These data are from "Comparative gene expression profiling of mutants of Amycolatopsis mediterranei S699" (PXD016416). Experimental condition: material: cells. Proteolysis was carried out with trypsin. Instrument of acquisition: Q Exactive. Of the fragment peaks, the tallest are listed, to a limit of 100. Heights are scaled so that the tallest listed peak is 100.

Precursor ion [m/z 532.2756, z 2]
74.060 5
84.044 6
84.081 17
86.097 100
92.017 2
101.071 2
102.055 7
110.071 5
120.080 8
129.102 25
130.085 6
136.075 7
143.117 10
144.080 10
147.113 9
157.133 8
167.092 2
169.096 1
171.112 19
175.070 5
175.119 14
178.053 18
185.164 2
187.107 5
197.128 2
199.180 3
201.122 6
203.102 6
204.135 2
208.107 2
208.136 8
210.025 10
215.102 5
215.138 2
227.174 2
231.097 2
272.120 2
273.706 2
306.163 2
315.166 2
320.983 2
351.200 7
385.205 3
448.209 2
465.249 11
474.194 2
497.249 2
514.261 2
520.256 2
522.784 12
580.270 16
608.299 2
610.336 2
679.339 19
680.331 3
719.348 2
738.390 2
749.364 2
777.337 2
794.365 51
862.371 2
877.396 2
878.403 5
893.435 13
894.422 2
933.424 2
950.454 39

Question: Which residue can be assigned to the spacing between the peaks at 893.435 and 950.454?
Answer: Spacing 57.019 -> glycine (G), residue mass 57.021.

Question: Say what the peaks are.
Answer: 147.113 -> y1, 351.200 -> y3, 465.249 -> y4, 580.270 -> y5, 679.339 -> y6, 794.365 -> y7, 893.435 -> y8, 950.454 -> y9, 171.112 -> b2, 385.205 -> b4, 129.102 -> y1-H2O, 130.085 -> y1-NH3, 777.337 -> y7-NH3, 933.424 -> y9-NH3, 143.117 -> a2, 187.107 -> VD-CO internal, 215.102 -> VD internal, 84.081 -> imm K-NH3, 86.097 -> imm L/I, 120.080 -> imm F

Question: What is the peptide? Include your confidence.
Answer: LGVDVDNGFK
Match confidence: confident, 99%
Next best: none in contention

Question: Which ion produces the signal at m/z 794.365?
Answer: m/z 794.365 is labelled y7, which refers to the last 7 residues (DVDNGFK), charge 1+.

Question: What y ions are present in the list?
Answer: y1, y3, y4, y5, y6, y7, y8 and y9.

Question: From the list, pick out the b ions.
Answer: b2 and b4.

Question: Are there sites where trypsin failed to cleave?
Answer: None.